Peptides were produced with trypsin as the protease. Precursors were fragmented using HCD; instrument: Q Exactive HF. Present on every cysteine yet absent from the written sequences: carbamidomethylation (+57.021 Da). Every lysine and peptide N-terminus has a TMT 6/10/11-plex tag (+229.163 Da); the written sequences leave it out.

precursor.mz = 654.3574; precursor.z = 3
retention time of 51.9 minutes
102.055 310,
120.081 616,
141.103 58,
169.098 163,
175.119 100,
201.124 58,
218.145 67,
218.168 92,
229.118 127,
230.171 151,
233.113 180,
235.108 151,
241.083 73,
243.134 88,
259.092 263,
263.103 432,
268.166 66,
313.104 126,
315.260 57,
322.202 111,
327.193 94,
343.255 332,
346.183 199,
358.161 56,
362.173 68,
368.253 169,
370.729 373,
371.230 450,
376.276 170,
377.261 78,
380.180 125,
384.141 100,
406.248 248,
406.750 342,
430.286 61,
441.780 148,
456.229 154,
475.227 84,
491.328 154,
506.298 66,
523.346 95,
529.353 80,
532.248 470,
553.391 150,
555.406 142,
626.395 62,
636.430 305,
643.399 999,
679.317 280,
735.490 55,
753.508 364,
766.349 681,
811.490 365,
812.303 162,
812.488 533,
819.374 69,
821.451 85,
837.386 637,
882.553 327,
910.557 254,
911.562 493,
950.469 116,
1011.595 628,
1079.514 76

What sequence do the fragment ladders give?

In neutral form, the 3+ precursor at m/z 654.3574 has a mass of 1960.050 Da.

y series read C-terminus first; origin at water plus a proton (19.018):
y1 175.119: +156.101 = R
y3 346.183: +171.064 = maybe G + N; order not shown
y4 475.227: +129.044 = E
y5 532.248: +57.021 = G
y6 679.317: +147.069 = F
y7 766.349: +87.032 = S
y8 837.386: +71.037 = A
y9 950.469: +113.083 = L/I
y10 1079.514: +129.045 = E
From the final y ion to the whole peptide (MH+): 881.54 = an unassigned stretch

b series, read from the N-terminus, beginning at a proton (1.007):
b1 343.255: +342.248 = L/I with the terminal +229.16
b3 553.391: +210.136 = maybe L/I + P; order not shown
b5 753.508: +200.117 = maybe L/I + S, or T + V; order not shown
b6 882.553: +129.045 = E
b7 1011.595: +129.042 = E

Partial sequence: L(210.136 Da)(200.117 Da)EELASFGE(171.064 Da)R. L is written for L/I.

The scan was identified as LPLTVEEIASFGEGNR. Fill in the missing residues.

210.136 Da is PL, whose residues add up to 210.137.
200.117 Da is TV, whose residues add up to 200.116.
171.064 Da is GN, whose residues add up to 171.064.
The whole peptide comes to 1960.047 Da, against 1960.050 measured.

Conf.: 0.99
Ion assignments: {"766.35": "y7", "837.39": "y8", "1011.60": "b7", "120.08": "F immonium", "532.25": "y5", "753.51": "b5", "343.26": "b1", "882.55": "b6", "102.06": "E immonium", "636.43": "b4-H2O", "679.32": "y6", "346.18": "y3", "230.17": "intact tag", "553.39": "b3", "950.47": "y9", "175.12": "y1", "475.23": "y4", "1079.51": "y10", "819.37": "y8-H2O", "315.26": "a1", "358.16": "VEE internal"}